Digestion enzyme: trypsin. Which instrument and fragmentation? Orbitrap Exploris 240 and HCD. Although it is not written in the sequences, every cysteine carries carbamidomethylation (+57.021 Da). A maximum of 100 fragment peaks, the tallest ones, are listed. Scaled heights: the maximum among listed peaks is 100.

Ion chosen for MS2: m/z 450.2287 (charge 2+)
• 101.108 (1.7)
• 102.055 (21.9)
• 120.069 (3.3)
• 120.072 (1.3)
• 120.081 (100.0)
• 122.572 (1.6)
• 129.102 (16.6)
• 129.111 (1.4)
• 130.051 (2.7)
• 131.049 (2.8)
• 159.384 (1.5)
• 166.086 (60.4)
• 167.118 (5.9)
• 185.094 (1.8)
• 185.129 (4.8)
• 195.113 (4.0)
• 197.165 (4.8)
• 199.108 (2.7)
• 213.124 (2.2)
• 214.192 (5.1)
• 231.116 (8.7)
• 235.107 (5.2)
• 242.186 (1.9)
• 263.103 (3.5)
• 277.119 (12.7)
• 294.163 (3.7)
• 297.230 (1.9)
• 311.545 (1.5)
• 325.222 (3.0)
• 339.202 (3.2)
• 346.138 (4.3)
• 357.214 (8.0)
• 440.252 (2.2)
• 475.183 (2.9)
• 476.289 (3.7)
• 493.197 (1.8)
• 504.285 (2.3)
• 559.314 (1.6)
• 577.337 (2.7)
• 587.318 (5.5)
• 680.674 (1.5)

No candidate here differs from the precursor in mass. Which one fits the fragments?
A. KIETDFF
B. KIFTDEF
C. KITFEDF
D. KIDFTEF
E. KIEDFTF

Pick D, KIDFTEF.

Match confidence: 90%
Annotated peaks:
  120.081 F immonium
  166.086 y1
  102.055 E immonium
  277.119 y2-H2O
  357.214 b3
  587.318 b5-H2O
  235.107 internal DF-CO
  214.192 a2
  476.289 a4
  294.163 b5-H2O^2
  263.103 internal DF
  339.202 b3-H2O
  504.285 b4
  242.186 b2
  493.197 internal DFTE
  101.108 a1